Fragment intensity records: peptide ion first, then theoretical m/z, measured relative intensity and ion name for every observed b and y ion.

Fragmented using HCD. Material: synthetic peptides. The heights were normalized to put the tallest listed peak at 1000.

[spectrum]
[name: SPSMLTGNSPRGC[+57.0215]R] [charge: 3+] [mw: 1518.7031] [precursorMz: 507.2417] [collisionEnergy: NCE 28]
175.119 (48) <y1>,
185.092 (177) <b2>,
272.124 (85) <b3>,
323.166 (12) <y5++>,
366.682 (8) <y6++>,
392.171 (13) <y3>,
403.165 (42) <b4>,
452.214 (147) <y8++>,
502.738 (613) <y9++>,
516.249 (30) <b5>,
559.280 (716) <y10++>,
564.777 (8) <b11++>,
617.296 (16) <b6>,
624.800 (422) <y11++>,
645.325 (10) <y5>,
668.316 (1000) <y12++>,
673.303 (29) <b13++>,
674.318 (11) <b7>,
716.843 (34) <y13++>

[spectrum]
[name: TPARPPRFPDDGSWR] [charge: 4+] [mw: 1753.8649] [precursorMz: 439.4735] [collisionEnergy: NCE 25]
175.119 (4) <y1>,
199.108 (11) <b2>,
213.627 (5) <b4++>,
224.619 (10) <y3++>,
361.198 (39) <y2>,
379.205 (17) <b10+++>,
417.547 (20) <b11+++>,
436.555 (16) <b12+++>,
443.883 (7) <y11+++>,
448.230 (25) <y3>,
465.565 (3) <b13+++>,
495.916 (5) <y12+++>,
505.252 (41) <y4>,
519.595 (245) <y13+++>,
551.946 (1000) <y14+++>,
568.304 (11) <b10++>,
616.794 (10) <y10++>,
620.279 (24) <y5>,
625.817 (13) <b11++>,
654.328 (19) <b12++>,
665.320 (18) <y11++>

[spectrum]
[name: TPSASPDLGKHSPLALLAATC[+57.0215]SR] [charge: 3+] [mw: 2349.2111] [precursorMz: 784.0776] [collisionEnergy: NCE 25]
175.119 (32) <y1>,
199.108 (89) <b2>,
357.177 (42) <b4>,
444.209 (104) <b5>,
523.229 (84) <y4>,
586.826 (113) <y11++>,
589.794 (242) <b12++>,
594.266 (146) <y5>,
638.320 (30) <b13++>,
665.304 (277) <y6>,
698.872 (78) <y13++>,
730.381 (102) <b15++>,
778.388 (1000) <y7>,
786.923 (304) <b16++>,
843.465 (277) <b17++>,
847.972 (121) <y16++>,
878.983 (137) <b18++>,
891.472 (98) <y8>,
914.502 (135) <b19++>,
954.012 (298) <y18++>,
962.509 (100) <y9>,
997.528 (219) <y19++>,
1033.047 (122) <y20++>,
1076.563 (194) <y21++>,
1172.646 (144) <y11>

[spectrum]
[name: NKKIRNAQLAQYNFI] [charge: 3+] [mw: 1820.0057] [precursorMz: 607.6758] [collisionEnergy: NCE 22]
132.102 (139) <y1>,
279.170 (223) <y2>,
393.213 (21) <y3>,
413.256 (8) <b7++>,
477.286 (22) <b8++>,
533.828 (32) <b9++>,
556.277 (15) <y4>,
569.346 (70) <b10++>,
633.375 (309) <b11++>,
714.907 (213) <b12++>,
771.929 (1000) <b13++>,
845.463 (414) <b14++>

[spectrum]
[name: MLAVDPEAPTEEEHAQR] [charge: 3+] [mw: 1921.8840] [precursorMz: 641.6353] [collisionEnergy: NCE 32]
175.119 (109) <y1>,
245.132 (476) <b2>,
303.178 (48) <y2>,
316.169 (448) <b3>,
374.215 (66) <y3>,
511.274 (107) <y4>,
530.264 (37) <b5>,
548.755 (370) <y9++>,
584.273 (362) <y10++>,
640.316 (106) <y5>,
648.794 (41) <y11++>,
697.321 (674) <y12++>,
754.834 (91) <y13++>,
769.359 (91) <y6>,
804.368 (29) <y14++>,
839.887 (44) <y15++>,
896.429 (29) <y16++>,
898.401 (83) <y7>,
999.449 (64) <y8>,
1096.502 (1000) <y9>,
1167.539 (181) <y10>,
1296.582 (52) <y11>,
1393.634 (93) <y12>

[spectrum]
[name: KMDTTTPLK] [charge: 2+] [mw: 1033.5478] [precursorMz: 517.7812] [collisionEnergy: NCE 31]
147.113 (589) <y1>,
260.143 (82) <b2>,
260.197 (124) <y2>,
357.250 (705) <y3>,
375.170 (104) <b3>,
458.297 (83) <y4>,
559.345 (67) <y5>,
678.313 (295) <b6>,
775.420 (950) <y7>,
888.450 (254) <b8>,
906.460 (1000) <y8>

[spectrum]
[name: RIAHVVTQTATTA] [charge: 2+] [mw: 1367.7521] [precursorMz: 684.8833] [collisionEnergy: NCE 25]
191.103 (351) <y2>,
292.150 (213) <y3>,
453.269 (185) <b8++>,
478.288 (129) <b4>,
503.793 (465) <b9++>,
539.312 (672) <b10++>,
577.357 (215) <b5>,
589.836 (1000) <b11++>,
592.294 (77) <y6>,
640.359 (259) <b12++>,
693.341 (102) <y7>,
777.473 (217) <b7>,
905.532 (229) <b8>,
1006.579 (172) <b9>,
1077.616 (452) <b10>,
1178.664 (228) <b11>

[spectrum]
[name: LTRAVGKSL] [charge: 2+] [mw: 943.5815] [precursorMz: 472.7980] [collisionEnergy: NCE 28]
132.102 (95) <y1>,
215.139 (29) <b2>,
219.134 (562) <y2>,
347.229 (37) <y3>,
363.735 (294) <b7++>,
365.732 (10) <y7++>,
371.240 (38) <b3>,
404.250 (70) <y4>,
407.251 (837) <b8++>,
416.256 (450) <y8++>,
442.277 (31) <b4>,
503.319 (14) <y5>,
541.346 (259) <b5>,
574.356 (20) <y6>,
598.367 (325) <b6>,
726.462 (1000) <b7>,
730.457 (41) <y7>,
813.494 (54) <b8>,
831.505 (113) <y8>

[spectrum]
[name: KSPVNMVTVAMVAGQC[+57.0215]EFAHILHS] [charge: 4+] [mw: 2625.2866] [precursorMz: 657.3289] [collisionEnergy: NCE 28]
106.050 (715) <y1>,
243.109 (174) <y2>,
356.193 (66) <y3>,
378.707 (68) <b7++>,
429.231 (172) <b8++>,
469.277 (60) <y4>,
478.765 (84) <b9++>,
490.238 (99) <y13+++>,
514.284 (436) <b10++>,
526.298 (135) <b5>,
533.918 (84) <y14+++>,
579.804 (198) <b11++>,
606.336 (115) <y5>,
629.338 (531) <b12++>,
649.801 (916) <y11++>,
685.320 (1000) <y12++>,
734.854 (617) <y13++>,
756.407 (212) <b7>,
800.374 (517) <y14++>,
824.441 (102) <y7>,
835.893 (449) <y15++>,
857.455 (209) <b8>,
885.427 (73) <y16++>,
935.951 (247) <y17++>,
956.523 (177) <b9>,
1027.560 (216) <b10>,
1158.601 (108) <b11>

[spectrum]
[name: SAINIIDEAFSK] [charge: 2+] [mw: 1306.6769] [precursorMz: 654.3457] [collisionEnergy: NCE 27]
147.113 (16) <y1>,
159.076 (112) <b2>,
234.145 (73) <y2>,
272.160 (153) <b3>,
381.213 (66) <y3>,
386.203 (251) <b4>,
452.250 (62) <y4>,
461.748 (6) <y8++>,
499.287 (202) <b5>,
518.769 (15) <y9++>,
575.311 (109) <y10++>,
581.293 (76) <y5>,
610.830 (4) <y11++>,
612.372 (22) <b6>,
696.320 (375) <y6>,
727.398 (6) <b7>,
809.404 (1000) <y7>,
856.441 (4) <b8>,
922.488 (354) <y8>,
927.478 (13) <b9>,
1036.531 (713) <y9>,
1149.615 (92) <y10>,
1161.579 (8) <b11>,
1220.652 (4) <y11>

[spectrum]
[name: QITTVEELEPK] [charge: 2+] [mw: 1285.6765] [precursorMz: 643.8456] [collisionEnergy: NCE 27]
147.113 (30) <y1>,
242.150 (219) <b2>,
244.166 (511) <y2>,
343.198 (46) <b3>,
373.208 (68) <y3>,
472.750 (35) <y8++>,
486.292 (74) <y4>,
523.274 (51) <y9++>,
615.335 (138) <y5>,
744.377 (690) <y6>,
843.446 (374) <y7>,
944.494 (333) <y8>,
1043.526 (9) <b9>,
1045.541 (1000) <y9>,
1158.625 (41) <y10>

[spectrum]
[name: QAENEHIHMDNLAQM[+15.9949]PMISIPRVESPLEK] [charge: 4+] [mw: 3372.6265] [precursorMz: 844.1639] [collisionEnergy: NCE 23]
147.113 (171) <y1>,
200.103 (145) <b2>,
276.155 (70) <y2>,
486.292 (95) <y4>,
624.330 (79) <y16+++>,
660.275 (154) <b11++>,
684.398 (97) <y12++>,
709.290 (210) <b6>,
716.817 (263) <b12++>,
752.336 (298) <b13++>,
798.445 (1000) <y14++>,
816.365 (217) <b14++>,
851.427 (82) <y22+++>,
871.963 (297) <y15++>,
889.122 (56) <y23+++>,
889.883 (128) <b15++>,
935.992 (266) <y16++>,
971.510 (295) <y17++>,
1028.052 (96) <y18++>,
1054.589 (135) <y9>,
1058.851 (118) <y27+++>,
1082.530 (58) <y28+++>,
1142.587 (77) <y20++>,
1254.705 (48) <y11>

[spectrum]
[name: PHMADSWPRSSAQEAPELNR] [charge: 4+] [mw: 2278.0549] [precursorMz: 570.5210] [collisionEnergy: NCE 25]
175.119 (53) <y1>,
235.119 (130) <b2>,
289.162 (21) <y2>,
314.674 (549) <y5++>,
350.193 (24) <y6++>,
366.159 (22) <b3>,
389.178 (12) <b10+++>,
402.246 (80) <y3>,
413.171 (59) <b7++>,
437.197 (24) <b4>,
514.262 (35) <y9++>,
527.569 (35) <b14+++>,
531.289 (101) <y4>,
552.224 (52) <b5>,
626.780 (34) <b11++>,
628.341 (1000) <y5>,
639.255 (54) <b6>,
662.299 (242) <b12++>,
699.378 (63) <y6>,
726.328 (352) <b13++>,
790.849 (372) <b14++>,
825.335 (36) <b7>,
826.368 (115) <b15++>,
828.421 (53) <y7>